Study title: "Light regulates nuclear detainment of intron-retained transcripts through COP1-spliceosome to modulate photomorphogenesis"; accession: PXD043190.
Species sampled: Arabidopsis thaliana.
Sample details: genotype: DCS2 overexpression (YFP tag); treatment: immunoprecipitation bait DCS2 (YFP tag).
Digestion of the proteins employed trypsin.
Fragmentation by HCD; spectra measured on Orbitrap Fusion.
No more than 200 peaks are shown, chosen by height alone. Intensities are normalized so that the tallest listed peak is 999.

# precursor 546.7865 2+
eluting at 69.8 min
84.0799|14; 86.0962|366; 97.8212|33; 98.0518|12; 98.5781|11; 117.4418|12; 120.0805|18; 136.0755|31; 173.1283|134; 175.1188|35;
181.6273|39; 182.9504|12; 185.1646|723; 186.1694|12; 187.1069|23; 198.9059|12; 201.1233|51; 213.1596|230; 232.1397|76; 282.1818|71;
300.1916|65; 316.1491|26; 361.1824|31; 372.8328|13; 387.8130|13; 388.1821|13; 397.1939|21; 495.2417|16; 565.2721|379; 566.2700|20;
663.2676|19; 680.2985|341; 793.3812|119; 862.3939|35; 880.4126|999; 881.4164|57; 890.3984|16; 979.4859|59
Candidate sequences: {"LVSLDGFEGR": 0.99}
Calculated monoisotopic mass: 1091.5611 Da; Mass error: -2.4 ppm; Share of listed intensity explained: 93%; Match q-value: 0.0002; Precursor neutral mass: 1091.558 Da; Residues whose order the peaks leave open: G6-F7
Peaks accounted for: 880.4126 is y(8); 185.1646 is a(2); 565.2721 is y(5); 86.0962 is Imm-L/I; 680.2985 is y(6); 213.1596 is b(2); 173.1283 is internal SL-CO; 793.3812 is y(7); 232.1397 is y(2); 282.1818 is b(3)-H2O; 300.1916 is b(3); 979.4859 is y(9); 881.4164 is y(8) 13C; 201.1233 is internal SL; 175.1188 is y(1); 361.1824 is y(3); 316.1491 is internal SLD; 187.1069 is internal VS; 397.1939 is y(7)++; 566.2700 is y(5) 13C; 663.2676 is y(6)-NH3; 120.0805 is Imm-F; 186.1694 is a(2) 13C